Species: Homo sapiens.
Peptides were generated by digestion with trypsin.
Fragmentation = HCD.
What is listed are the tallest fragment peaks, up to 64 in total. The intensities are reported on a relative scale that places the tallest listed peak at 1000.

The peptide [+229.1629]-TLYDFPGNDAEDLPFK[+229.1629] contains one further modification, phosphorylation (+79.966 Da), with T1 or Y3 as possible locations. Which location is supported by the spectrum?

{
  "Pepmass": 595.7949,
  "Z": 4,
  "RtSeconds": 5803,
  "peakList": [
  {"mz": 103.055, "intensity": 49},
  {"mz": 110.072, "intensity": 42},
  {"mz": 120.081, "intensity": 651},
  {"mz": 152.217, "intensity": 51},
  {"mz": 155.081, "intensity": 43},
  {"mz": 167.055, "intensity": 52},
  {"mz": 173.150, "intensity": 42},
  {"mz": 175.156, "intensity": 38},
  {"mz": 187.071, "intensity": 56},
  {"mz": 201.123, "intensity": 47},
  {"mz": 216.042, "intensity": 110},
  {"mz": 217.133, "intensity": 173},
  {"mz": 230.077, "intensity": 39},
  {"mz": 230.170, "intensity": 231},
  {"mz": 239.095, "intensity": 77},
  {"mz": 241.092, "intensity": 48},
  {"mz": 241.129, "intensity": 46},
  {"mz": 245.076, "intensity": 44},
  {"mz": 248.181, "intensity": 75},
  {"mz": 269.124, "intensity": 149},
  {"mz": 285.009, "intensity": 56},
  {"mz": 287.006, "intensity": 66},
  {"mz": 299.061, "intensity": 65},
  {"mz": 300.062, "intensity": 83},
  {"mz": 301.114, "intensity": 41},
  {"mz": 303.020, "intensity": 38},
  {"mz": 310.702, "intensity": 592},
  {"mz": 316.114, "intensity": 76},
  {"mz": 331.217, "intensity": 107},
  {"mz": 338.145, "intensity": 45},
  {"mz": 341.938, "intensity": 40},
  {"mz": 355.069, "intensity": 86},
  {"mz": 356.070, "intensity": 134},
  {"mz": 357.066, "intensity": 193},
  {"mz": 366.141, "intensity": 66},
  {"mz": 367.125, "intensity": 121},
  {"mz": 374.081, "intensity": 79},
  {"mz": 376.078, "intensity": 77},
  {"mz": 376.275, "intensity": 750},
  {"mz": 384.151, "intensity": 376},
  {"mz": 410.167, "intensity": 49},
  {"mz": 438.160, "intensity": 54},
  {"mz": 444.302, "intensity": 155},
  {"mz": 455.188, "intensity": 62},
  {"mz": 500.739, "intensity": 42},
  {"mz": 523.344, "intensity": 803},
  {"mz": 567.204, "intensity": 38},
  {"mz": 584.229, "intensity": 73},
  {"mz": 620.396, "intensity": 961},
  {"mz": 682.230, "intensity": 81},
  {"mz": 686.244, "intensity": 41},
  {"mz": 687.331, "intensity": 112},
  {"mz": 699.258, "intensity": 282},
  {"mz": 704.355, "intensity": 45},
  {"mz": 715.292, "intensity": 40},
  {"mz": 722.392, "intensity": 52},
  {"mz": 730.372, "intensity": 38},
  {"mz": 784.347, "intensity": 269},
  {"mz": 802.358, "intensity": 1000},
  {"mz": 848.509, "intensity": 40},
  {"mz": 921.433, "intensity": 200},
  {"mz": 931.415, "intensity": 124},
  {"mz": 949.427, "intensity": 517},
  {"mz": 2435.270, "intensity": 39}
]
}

What is seen for b1 at 331.217 and b2 at 444.302 fits Y3 and does not fit T1. The site is Y3, that is, [+229.1629]-TLY[+79.9663]DFPGNDAEDLPFK[+229.1629].

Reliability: 0.99
Interpreted peaks:
- 120.081: immonium F
- 155.081: internal PG
- 187.071: internal DA
- 216.042: immonium Y(ph)
- 230.077: internal ND
- 230.170: cleaved tag
- 245.076: internal ED
- 269.124: internal PGN
- 301.114: internal NDA
- 310.702: y3 2+
- 316.114: internal DAE
- 331.217: b1
- 376.275: y1
- 384.151: internal PGND
- 444.302: b2
- 455.188: internal PGNDA
- 523.344: y2
- 584.229: internal PGNDAE
- 620.396: y3
- 687.331: b3
- 784.347: b4-H2O
- 802.358: b4
- 848.509: y5
- 921.433: a5
- 931.415: b5-H2O
- 949.427: b5